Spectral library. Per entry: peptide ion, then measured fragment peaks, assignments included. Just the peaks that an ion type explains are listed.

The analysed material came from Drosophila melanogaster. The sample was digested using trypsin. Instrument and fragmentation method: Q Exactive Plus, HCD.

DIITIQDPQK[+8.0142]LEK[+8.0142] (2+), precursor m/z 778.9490
> Ion at 137.117, int. 31 = y1-H2O
> Ion at 155.127, int. 41 = y1
> Ion at 201.123, int. 64 = a2
> Ion at 215.139, int. 27 = int IT
> Ion at 229.119, int. 100 = b2
> Ion at 342.202, int. 32 = b3
> Ion at 425.240, int. 68 = b4-H2O
> Ion at 443.250, int. 40 = b4
> Ion at 538.324, int. 38 = b5-H2O
> Ion at 608.350, int. 49 = y10^2+
> Ion at 664.892, int. 60 = y11^2+
> Ion at 758.475, int. 76 = y6
> Ion at 873.503, int. 35 = y7
> Ion at 984.534, int. 26 = y8-NH3
> Ion at 1001.560, int. 53 = y8
> Ion at 1114.646, int. 36 = y9
> Ion at 1215.692, int. 63 = y10
ID confidence: 0.99

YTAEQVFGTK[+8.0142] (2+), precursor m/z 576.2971
> Ion at 84.045, int. 7 = immonium E-H2O
> Ion at 101.071, int. 5 = immonium Q
> Ion at 102.056, int. 5 = immonium E
> Ion at 120.081, int. 12 = immonium F
> Ion at 136.076, int. 100 = immonium Y
> Ion at 137.117, int. 13 = y1-H2O
> Ion at 145.097, int. 5 = int TA-CO
> Ion at 155.127, int. 13 = y1
> Ion at 173.092, int. 7 = int TA
> Ion at 201.087, int. 6 = int AE
> Ion at 237.124, int. 65 = a2
> Ion at 247.108, int. 20 = b2-H2O
> Ion at 256.175, int. 5 = y2
> Ion at 265.119, int. 32 = b2
> Ion at 313.197, int. 12 = y3
> Ion at 318.145, int. 12 = b3-H2O
> Ion at 460.265, int. 17 = y4
> Ion at 559.334, int. 11 = y5
> Ion at 567.292, int. 4 = precursor-H2O^2+
> Ion at 670.366, int. 4 = y6-NH3
> Ion at 687.392, int. 14 = y6
> Ion at 816.436, int. 22 = y7
> Ion at 887.472, int. 73 = y8
> Ion at 988.520, int. 25 = y9
ID confidence: 0.99

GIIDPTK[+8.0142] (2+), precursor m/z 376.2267
> Ion at 70.066, int. 13 = immonium P
> Ion at 86.097, int. 67 = immonium L/I
> Ion at 137.117, int. 7 = y1-H2O
> Ion at 143.118, int. 100 = a2
> Ion at 155.127, int. 9 = y1
> Ion at 171.113, int. 21 = b2
> Ion at 229.119, int. 4 = int ID
> Ion at 256.175, int. 4 = y2
> Ion at 335.217, int. 3 = y3-H2O
> Ion at 353.228, int. 40 = y3
> Ion at 468.255, int. 9 = y4
> Ion at 581.339, int. 23 = y5
ID confidence: 0.99

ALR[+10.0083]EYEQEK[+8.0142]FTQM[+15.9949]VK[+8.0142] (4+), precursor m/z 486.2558
> Ion at 136.076, int. 69 = immonium Y
> Ion at 137.117, int. 100 = y1-H2O
> Ion at 157.134, int. 78 = a2
> Ion at 480.282, int. 35 = b4
> Ion at 576.806, int. 81 = y9-H2O^2+
> Ion at 577.300, int. 87 = y9-NH3^2+
> Ion at 586.631, int. 78 = y13^3+
> Ion at 624.325, int. 74 = y14^3+
> Ion at 630.338, int. 41 = y5
> Ion at 643.343, int. 57 = b5
> Ion at 772.386, int. 36 = b6
> Ion at 777.406, int. 55 = y6
ID confidence: 0.99

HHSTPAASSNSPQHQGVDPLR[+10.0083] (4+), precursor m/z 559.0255
> Ion at 185.128, int. 32 = y1
> Ion at 271.627, int. 10 = b5-H2O^2+
> Ion at 275.125, int. 32 = b2
> Ion at 316.151, int. 29 = b6^2+
> Ion at 351.670, int. 22 = b7^2+
> Ion at 386.180, int. 10 = b8-H2O^2+
> Ion at 395.264, int. 100 = y3
> Ion at 445.195, int. 22 = b4-H2O
> Ion at 463.205, int. 33 = b4
> Ion at 466.254, int. 11 = y8^2+
> Ion at 510.291, int. 12 = y4
> Ion at 578.809, int. 52 = y10^2+
> Ion at 590.964, int. 13 = y17^3+
> Ion at 622.325, int. 32 = y11^2+
> Ion at 631.295, int. 50 = b6
> Ion at 666.381, int. 25 = y6
> Ion at 670.836, int. 11 = y12-NH3^2+
> Ion at 679.347, int. 29 = y12^2+
> Ion at 702.333, int. 24 = b7
> Ion at 722.863, int. 38 = y13^2+
> Ion at 757.367, int. 16 = y14-H2O^2+
> Ion at 766.379, int. 47 = y14^2+
> Ion at 793.388, int. 13 = y15-NH3^2+
> Ion at 794.443, int. 14 = y7
> Ion at 801.897, int. 27 = y15^2+
> Ion at 931.499, int. 15 = y8
> Ion at 1156.610, int. 12 = y10
ID confidence: 0.99